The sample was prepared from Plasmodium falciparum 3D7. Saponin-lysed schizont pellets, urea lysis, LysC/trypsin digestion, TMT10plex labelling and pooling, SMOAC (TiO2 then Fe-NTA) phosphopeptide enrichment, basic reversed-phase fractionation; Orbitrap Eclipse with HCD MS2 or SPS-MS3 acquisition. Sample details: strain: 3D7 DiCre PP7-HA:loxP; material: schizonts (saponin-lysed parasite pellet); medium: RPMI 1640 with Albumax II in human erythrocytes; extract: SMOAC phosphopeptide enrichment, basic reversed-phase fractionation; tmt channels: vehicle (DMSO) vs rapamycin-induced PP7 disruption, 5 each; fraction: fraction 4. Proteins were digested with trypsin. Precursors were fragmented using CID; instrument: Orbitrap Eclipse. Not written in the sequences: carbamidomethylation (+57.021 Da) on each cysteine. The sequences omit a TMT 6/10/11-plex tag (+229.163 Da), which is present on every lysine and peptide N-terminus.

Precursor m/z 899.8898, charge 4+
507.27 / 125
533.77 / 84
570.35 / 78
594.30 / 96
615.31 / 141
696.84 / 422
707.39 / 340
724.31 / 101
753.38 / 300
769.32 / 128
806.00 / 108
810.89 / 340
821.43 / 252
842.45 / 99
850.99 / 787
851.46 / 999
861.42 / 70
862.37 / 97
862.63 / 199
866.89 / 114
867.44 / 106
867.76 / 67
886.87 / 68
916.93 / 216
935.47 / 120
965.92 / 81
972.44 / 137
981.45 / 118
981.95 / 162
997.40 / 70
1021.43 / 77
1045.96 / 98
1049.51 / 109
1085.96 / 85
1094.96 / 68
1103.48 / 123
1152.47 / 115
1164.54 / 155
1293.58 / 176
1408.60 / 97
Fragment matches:
y3	570.35
y7²⁺	533.77
y8²⁺	615.31
y9²⁺	696.84
y10²⁺	753.38
y11²⁺	810.89
y13²⁺	965.92
y15²⁺	1094.96
y16²⁺	1152.47
b2	507.27
b3	594.30
b4	707.39
b5	821.43
b6	935.47
b7	1049.51
b8	1164.54
b9	1293.58
b10	1408.60
y12-NH3²⁺	866.89
y13-H3PO4²⁺	916.93
y14-H3PO4²⁺	981.45
y14-H2O²⁺	1021.43
y15-H3PO4²⁺	1045.96
y15-H2O²⁺	1085.96
y16-H3PO4²⁺	1103.48
y14-H3PO4²⁺ 13C	981.95
Peptide candidates: {"YNSLNNNDEDEET[Phospho]EDIYYTHEEHGK": "confident, 99%"}
Modified residues: phosphorylation on T13; Molecular formula: C144[13C]8H221N36[15N]2O61P; Precursor mass error: -0.1 ppm; Intensity explained: 57%; Bonds covered: 16 of 24; Protein's organism: Plasmodium falciparum; Measured neutral mass: 3595.530 Da; Stretches of unproven order: Y1-N2, T13-E14, T19-E22, H23-K25